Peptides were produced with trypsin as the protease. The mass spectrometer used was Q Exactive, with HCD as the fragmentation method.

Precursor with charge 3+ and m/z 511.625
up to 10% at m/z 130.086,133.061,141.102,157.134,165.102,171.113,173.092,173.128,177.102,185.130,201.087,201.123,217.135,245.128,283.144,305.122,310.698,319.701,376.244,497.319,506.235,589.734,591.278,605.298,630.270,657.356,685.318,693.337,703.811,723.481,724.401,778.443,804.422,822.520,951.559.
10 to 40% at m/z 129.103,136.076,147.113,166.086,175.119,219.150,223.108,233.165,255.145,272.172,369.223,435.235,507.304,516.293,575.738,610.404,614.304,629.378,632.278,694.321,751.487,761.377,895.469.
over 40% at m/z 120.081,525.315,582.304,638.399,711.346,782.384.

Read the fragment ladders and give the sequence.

The precursor m/z of 511.625 at charge 3+ translates to a neutral mass of 1531.853 Da.

y ladder, starting at 19.018 for water plus a proton, read from the C-terminus:
y1 175.119: +156.101 = R
y2 272.172: +97.053 = P
y3 435.235: +163.063 = Y
y4 582.304: +147.069 = F
y5 711.346: +129.042 = E
y6 782.384: +71.038 = A
y7 895.469: +113.085 = L/I
Remainder from the last y ion to MH+: 637.39 = an open gap

b ions in order from the N-terminus, measured from a proton (1.007):
b(n) 525.315: +524.308 = an open gap
b(n) 638.399: +113.084 = L/I
b(n) 751.487: +113.088 = L/I
b(n) 822.520: +71.033 = A
b(n) 951.559: +129.039 = E

Sequence with mass gaps: <524.308>LLAEFYPR. L = Leu or Ile.

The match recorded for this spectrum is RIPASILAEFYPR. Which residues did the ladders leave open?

RIPAS accounts for the 524.308 gap (calc. 524.307).
The peptide's calculated mass is 1531.851 Da.

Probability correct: 99%
Peak assignments: 175.119 (y1+), 272.172 (y2+), 435.235 (y3+), 582.304 (y4+), 711.346 (y5+), 782.384 (y6+), 895.469 (y7+), 525.315 (b5+), 638.399 (b6+), 319.701 (b6++), 751.487 (b7+), 376.244 (b7++), 822.520 (b8+), 951.559 (b9+), 255.145 (y2-NH3+), 283.144 (y4-NH3++), 693.337 (y5-H2O+), 694.321 (y5-NH3+), 507.304 (b5-H2O+), 310.698 (b6-H2O++), 497.319 (a5+), 610.404 (a6+), 157.134 (int. LA-CO), 173.092 (int. AE-CO), 173.128 (int. SI-CO), 185.130 (int. LA), 201.087 (int. AE), 201.123 (int. SI), 120.081 (immonium F), 136.076 (immonium Y)